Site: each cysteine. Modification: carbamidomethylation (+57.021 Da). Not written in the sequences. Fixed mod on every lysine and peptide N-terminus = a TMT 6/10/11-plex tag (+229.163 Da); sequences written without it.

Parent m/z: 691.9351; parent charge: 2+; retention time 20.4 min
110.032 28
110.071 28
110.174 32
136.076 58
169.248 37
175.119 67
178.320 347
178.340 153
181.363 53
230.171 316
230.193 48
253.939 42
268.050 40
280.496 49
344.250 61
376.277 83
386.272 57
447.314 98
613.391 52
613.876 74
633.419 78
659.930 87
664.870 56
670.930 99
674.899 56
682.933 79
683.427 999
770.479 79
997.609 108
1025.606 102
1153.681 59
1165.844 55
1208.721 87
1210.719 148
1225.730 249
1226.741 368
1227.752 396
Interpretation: RLNHSVAK
Confidence: good
Mods: only the fixed ones
Molecular formula: C55[13C]8H109N17[15N]2O15
Calculated mass: 1381.8560 Da
Mass error: -0.2 ppm
Cleavages seen: 5 of 7
Protein match: SNARE-associated protein Snapin (SNAPIN, O95295)
Protein positions: 108-115
Taxon: Homo sapiens
Residues whose order the peaks leave open: L2-N3, S5-V6
Assignments:
immonium H	110.071
intact tag	230.171
y1	376.277
b1	386.272
y2	447.314
b3	613.391
y4	633.419
p-H2O 2+	682.933
p-NH3 2+	683.427
y5	770.479
y7	997.609

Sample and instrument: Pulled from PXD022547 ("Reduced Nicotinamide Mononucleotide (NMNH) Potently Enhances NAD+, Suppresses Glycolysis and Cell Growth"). The sample was prepared from Homo sapiens. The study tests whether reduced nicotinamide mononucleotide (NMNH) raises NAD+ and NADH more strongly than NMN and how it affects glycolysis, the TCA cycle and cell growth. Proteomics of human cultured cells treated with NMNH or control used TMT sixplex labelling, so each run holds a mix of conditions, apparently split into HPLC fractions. Experimental condition: material: cultured cells. Enzyme used for proteolysis: trypsin. For these measurements the instrument was Orbitrap Fusion Lumos and fragmentation was done by HCD.